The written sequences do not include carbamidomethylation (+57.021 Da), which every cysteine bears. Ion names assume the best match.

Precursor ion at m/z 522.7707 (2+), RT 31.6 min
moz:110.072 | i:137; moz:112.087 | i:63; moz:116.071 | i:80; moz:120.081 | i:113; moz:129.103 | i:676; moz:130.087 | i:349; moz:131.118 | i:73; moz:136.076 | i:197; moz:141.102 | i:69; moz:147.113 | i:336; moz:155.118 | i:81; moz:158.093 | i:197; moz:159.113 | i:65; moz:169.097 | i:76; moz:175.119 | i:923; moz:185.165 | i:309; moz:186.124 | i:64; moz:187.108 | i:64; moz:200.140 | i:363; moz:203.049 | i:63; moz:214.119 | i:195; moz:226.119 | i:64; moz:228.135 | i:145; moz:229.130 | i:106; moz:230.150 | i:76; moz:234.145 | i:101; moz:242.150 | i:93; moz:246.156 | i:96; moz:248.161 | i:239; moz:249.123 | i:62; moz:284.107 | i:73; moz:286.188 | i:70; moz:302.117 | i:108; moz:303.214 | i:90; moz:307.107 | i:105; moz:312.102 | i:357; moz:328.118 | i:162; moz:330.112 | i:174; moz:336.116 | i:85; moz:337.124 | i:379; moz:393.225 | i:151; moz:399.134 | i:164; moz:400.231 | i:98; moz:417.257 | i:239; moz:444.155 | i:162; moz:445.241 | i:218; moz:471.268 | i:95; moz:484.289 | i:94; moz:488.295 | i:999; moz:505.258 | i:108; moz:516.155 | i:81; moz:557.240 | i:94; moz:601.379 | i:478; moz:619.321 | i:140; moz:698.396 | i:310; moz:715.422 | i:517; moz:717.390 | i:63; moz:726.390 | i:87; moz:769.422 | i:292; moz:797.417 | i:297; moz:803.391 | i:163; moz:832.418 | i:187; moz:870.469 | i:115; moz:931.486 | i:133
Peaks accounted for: 175.119 y1 +R | 246.156 y2 +A | 803.391 y7 | 242.150 b2 +LQ | 158.093 y1-NH3 | 229.130 y2-NH3 | 112.087 immonium R-NH3
Proposed sequence: LQIEEDAAR
Probability correct: 90%
Other candidates: none found
Molecular formula: C43H73N13O17
Precursor error: +2.0 ppm
Explained intensity: 13%
Backbone bonds with an ion: 3 of 8
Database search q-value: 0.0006
Source protein: Envoplakin (Evpl, Q9D952)
Organism: Mus musculus
Observed mass: 1043.527 Da

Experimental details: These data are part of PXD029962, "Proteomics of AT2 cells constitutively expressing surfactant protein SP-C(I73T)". The origin of the sample is Mus musculus. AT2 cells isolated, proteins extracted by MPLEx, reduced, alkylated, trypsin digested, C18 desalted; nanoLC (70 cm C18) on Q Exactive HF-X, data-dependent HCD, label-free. Conditions of this sample: strain: C57BL/6J; material: isolated lung alveolar type 2 cells; genotype: Sftpc I73T knock-in (I73T/CreERT). Protein cleavage by trypsin. The fragmentation method was HCD.